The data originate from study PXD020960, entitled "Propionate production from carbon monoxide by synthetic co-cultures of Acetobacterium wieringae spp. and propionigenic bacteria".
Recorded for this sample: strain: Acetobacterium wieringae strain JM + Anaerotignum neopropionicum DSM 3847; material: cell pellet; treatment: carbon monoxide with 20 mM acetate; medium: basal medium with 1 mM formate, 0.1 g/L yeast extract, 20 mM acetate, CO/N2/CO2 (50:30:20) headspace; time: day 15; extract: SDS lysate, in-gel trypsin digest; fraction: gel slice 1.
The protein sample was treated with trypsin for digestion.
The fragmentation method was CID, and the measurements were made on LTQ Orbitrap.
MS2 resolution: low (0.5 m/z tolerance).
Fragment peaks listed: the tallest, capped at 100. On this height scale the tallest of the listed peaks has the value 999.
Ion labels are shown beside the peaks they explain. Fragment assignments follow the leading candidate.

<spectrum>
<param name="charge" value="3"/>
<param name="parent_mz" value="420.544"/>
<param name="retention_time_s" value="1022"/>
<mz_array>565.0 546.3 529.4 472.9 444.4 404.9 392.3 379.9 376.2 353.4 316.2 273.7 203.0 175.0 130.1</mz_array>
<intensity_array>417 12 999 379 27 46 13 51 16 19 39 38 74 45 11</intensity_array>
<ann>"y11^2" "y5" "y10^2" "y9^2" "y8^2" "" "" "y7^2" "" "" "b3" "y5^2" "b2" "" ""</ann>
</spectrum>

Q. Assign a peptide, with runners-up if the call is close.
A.
1. MALGEPDASGRR (high)